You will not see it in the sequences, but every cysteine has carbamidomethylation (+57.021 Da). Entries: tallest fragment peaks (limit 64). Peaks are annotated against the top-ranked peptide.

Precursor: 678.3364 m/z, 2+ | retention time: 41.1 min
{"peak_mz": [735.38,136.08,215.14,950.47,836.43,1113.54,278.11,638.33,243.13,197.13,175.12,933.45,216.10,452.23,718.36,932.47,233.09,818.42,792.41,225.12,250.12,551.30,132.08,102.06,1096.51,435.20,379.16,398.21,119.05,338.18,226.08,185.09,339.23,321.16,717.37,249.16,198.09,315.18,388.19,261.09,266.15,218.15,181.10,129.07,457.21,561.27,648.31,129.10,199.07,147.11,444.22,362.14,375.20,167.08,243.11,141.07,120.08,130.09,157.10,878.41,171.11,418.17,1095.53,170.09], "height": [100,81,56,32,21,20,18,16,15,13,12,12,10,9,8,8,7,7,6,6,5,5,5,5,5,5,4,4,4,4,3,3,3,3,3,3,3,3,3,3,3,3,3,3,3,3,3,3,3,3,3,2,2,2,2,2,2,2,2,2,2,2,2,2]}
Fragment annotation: 735.38: y6 | 136.08: Imm-Y | 215.14: a2 | 950.47: y8 | 836.43: y7 | 1113.54: y9 | 278.11: int. YN | 638.33: y5 | 243.13: b2 | 175.12: y1 | 933.45: y8-NH3 | 216.10: int. NT | 452.23: y3 | 718.36: y6-NH3 | 932.47: y8-H2O | 818.42: y7-H2O | 225.12: b2-H2O | 250.12: int. YN-CO | 551.30: y4 | 102.06: a1 | 1096.51: y9-NH3 | 435.20: y3-NH3 | 379.16: int. YNT | 398.21: int. PSVN | 338.18: y2 | 185.09: int. PS | 321.16: y2-NH3 | 717.37: y6-H2O | 198.09: int. NT-H2O | 388.19: b3-H2O | 561.27: int. PSVNY | 167.08: int. PS-H2O | 157.10: int. PS-CO | 1095.53: y9-H2O
Assignment: ELYNTPSVNYR
Reliability: 0.99
PTMs: none; Monoisotopic mass: 1354.6517 Da; Precursor mass error: +4.8 ppm; Explained intensity: 83%; Source protein: Tetratricopeptide repeat protein (HMPREF9195_01584, A0AA87NQ19); Protein positions: 1012-1022

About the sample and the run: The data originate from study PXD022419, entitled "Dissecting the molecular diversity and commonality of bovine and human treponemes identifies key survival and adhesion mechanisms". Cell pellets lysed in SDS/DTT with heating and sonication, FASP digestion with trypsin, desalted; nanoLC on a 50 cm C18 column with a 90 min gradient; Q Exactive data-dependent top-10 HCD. The sample: organism: Treponema sp. T19; material: cell pellet. Digest: trypsin. The measurements were made on Q Exactive.